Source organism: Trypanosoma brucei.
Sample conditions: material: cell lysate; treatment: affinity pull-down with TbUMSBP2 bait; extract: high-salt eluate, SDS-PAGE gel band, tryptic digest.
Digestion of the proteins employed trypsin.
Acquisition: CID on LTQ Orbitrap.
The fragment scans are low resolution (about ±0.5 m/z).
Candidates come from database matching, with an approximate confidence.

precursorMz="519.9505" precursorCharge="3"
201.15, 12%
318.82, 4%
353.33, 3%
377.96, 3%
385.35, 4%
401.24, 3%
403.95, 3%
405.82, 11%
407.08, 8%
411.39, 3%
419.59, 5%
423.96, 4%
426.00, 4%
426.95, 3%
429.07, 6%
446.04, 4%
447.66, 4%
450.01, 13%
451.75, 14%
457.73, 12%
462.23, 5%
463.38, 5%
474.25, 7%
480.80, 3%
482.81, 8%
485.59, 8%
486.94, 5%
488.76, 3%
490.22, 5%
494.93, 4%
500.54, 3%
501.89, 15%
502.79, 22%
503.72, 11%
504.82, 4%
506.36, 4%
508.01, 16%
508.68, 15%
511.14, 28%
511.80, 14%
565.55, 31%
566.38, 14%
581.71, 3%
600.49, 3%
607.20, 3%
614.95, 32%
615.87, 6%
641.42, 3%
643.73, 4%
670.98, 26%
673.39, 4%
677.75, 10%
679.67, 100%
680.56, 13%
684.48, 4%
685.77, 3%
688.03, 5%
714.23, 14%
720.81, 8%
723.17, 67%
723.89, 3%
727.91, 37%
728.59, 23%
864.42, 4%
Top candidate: LSEVC[+57.0215]APQEAVVKK 0.99
Modifications: carbamidomethylation on C5
Formula: C67H116N18O22S
Theoretical neutral mass: 1556.8232 Da
Precursor error: +4.1 ppm
Intensity explained: 38%
Protein: Uncharacterized protein (Tb03.48K5.840, Q582N1)
Position in protein: 306-319
Species: Trypanosoma brucei
Order taken from the database: C5-A6, P7-Q8, A10-K14
Fragment annotation: {"201.15": "b2+", "450.01": "y8++", "508.01": "b9++", "565.55": "y10++", "614.95": "y11++", "673.39": "y6+", "679.67": "y12++", "723.17": "y13++"}